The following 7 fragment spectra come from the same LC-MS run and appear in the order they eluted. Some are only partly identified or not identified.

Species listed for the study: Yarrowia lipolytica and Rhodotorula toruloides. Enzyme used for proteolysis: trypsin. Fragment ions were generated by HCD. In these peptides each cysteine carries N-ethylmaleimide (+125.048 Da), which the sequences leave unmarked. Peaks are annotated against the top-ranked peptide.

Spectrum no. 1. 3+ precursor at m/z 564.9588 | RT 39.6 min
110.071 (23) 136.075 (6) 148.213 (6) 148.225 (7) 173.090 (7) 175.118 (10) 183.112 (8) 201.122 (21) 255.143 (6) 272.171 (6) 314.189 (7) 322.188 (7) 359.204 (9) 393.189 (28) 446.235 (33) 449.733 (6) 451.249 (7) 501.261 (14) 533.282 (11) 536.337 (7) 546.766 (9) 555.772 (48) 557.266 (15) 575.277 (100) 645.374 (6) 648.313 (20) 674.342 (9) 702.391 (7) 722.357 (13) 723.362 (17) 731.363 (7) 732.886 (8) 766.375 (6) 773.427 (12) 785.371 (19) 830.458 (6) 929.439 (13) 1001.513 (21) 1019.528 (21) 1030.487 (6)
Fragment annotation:
- 175.12: y1 +R
- 272.17: y2 +P
- 359.20: y3 +S
- 446.24: y4 +S
- 575.28: y5 +E
- 674.34: y6 +V
- 731.36: y7 +G
- 1030.49: y11
- 732.89: y15^2
- 1019.53: b11
- 255.14: y2-NH3
- 557.27: y5-H2O
- 645.37: b6-H2O
- 702.39: b7-H2O
- 773.43: b8-H2O
- 830.46: b9-H2O
- 1001.51: b11-H2O
- 501.26: b11-H2O^2
- 201.12: a2
- 322.19: internal LAH
- 110.07: imm H
Interpretation: EVLAHLGAGNGVESSPR 99%

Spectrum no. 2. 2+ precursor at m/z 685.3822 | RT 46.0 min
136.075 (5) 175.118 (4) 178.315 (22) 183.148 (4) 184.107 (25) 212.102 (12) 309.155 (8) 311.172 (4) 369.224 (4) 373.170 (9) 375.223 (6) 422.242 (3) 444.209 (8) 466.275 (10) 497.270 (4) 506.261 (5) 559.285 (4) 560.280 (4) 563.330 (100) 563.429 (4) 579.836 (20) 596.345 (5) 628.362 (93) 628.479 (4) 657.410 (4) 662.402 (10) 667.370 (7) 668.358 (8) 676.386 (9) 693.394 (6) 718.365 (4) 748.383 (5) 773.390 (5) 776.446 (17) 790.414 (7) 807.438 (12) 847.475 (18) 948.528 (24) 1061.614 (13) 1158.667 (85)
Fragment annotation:
- 175.12: y1 +R
- 369.22: y3 +PP
- 466.28: y4 +P
- 563.33: y5 +P
- 662.40: y6 +V
- 776.45: y7 +N
- 847.48: y8 +A
- 948.53: y9 +T
- 1061.61: y10 +L
- 1158.67: y11 +P
- 579.84: y11^2
- 628.36: y12^2 +P
- 212.10: b2 +NP
- 309.16: b3 +P
- 422.24: b4 +L
- 807.44: b8
- 506.26: b5-NH3
- 790.41: b8-NH3
- 184.11: a2
- 676.39: precursor-H2O^2
- 311.17: internal NVP
- 497.27: internal PLTAN
- 596.35: internal PLTANV
Interpretation: NPPLTANVPPPPR 99%

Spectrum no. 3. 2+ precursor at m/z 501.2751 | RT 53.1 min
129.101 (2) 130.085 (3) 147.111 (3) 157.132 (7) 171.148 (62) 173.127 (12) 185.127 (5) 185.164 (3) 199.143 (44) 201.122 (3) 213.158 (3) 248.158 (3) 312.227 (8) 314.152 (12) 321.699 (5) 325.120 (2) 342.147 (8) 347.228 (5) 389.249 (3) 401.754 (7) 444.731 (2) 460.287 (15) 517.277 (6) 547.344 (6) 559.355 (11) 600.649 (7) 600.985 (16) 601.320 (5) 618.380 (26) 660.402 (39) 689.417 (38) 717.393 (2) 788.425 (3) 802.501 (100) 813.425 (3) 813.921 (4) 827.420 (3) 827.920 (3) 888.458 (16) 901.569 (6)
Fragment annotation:
- 389.25: y3 +TLR
- 460.29: y4 +A
- 559.36: y5 +V
- 660.40: y6 +T
- 888.46: y7 +C
- 444.73: y7^2
- 342.15: b2 +LC
- 321.70: y6-H2O^2
- 314.15: a2
Interpretation: LCTVATLR 99%
Apparently also in the isolation window: VVLAASIVTK, charge 2, m/z 500.82; its peaks: y1 147.11, b2 199.14, y2 248.16, b3 312.23, y3 347.23, y5 547.34, y6 618.38, y7 689.42, y8 802.50, y9 901.57

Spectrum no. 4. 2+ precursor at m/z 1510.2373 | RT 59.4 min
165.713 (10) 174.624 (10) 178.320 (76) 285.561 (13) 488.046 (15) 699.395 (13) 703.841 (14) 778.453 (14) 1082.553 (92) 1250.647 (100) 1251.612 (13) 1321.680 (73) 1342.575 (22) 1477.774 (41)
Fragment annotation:
- 1082.55: y10
- 1250.65: y12 +PA
- 1321.68: y13 +A
- 1477.77: y15 +GV
- 1342.58: b13
- 1251.61: y26-H2O^2
Interpretation: IEQEGPSSEWAGASIGVAPAPGTQQQQAPK 60%

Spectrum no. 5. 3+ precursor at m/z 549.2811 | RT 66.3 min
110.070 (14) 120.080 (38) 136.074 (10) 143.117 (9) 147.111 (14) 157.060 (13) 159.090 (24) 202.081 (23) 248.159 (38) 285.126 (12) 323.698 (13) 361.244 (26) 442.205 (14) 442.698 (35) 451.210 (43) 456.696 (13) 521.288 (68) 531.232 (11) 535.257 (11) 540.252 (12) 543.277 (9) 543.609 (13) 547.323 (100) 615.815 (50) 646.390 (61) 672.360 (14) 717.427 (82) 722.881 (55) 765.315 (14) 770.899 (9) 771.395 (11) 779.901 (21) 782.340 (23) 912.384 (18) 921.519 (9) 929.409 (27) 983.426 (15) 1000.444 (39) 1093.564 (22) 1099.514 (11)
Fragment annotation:
- 147.11: y1 +K
- 248.16: y2 +T
- 361.24: y3 +L
- 547.32: y4 +W
- 646.39: y5 +V
- 323.70: y5^2
- 717.43: y6 +A
- 921.52: y8 +GF
- 1093.56: y10 +GD
- 615.82: y11^2 +H
- 672.36: y12^2 +L
- 722.88: y13^2 +T
- 779.90: y14^2 +N
- 202.08: b2 +SN
- 782.34: b8
- 929.41: b9 +F
- 1000.44: b10 +A
- 1099.51: b11 +V
- 770.90: y14-H2O^2
- 771.40: y14-NH3^2
- 535.26: b5-H2O
- 765.32: b8-NH3
- 912.38: b9-NH3
- 456.70: b9-NH3^2
- 983.43: b10-NH3
- 543.28: precursor-H2O^3
- 543.61: precursor-NH3^3
- 110.07: imm H
- 120.08: imm F
- 159.09: imm W
Interpretation: SNTLHGDGFAVWLTK 99%

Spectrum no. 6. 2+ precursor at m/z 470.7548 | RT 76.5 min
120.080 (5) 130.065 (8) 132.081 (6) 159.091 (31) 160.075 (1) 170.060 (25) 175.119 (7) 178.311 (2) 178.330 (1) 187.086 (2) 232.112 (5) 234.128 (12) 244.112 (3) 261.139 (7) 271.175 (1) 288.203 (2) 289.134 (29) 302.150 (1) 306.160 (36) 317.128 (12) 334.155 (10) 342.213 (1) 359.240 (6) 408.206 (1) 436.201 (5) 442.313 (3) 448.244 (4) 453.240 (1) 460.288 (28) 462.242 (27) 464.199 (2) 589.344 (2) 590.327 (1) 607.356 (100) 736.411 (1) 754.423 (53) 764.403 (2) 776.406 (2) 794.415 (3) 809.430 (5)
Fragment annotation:
- 175.12: y1 +R
- 288.20: y2 +L
- 359.24: y3 +A
- 460.29: y4 +T
- 607.36: y5 +F
- 754.42: y6 +F
- 334.16: b2 +WF
- 271.18: y2-NH3
- 342.21: y3-NH3
- 589.34: y5-H2O
- 590.33: y5-NH3
- 736.41: y6-H2O
- 306.16: a2
- 462.24: precursor-NH3^2
- 120.08: imm F
- 159.09: imm W
Interpretation: WFFTALR 99%

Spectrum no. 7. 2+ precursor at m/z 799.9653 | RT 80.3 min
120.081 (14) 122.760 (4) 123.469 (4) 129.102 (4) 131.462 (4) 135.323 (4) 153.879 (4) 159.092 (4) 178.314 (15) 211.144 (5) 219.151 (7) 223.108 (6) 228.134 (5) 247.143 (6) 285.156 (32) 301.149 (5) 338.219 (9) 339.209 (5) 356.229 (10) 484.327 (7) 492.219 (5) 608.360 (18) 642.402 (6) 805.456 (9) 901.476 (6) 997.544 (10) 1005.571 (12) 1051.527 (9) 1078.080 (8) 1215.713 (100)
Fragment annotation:
- 484.33: y4
- 642.40: y6 +GT
- 805.46: y7 +Y
- 1005.57: y9 +SL
- 1215.71: y11 +PL
- 608.36: y11^2
- 228.13: b2 +IN
- 285.16: b3 +G
- 997.54: b10-NH3
- 211.14: internal PL
Interpretation: INGVPLSLYGTPVLR 99%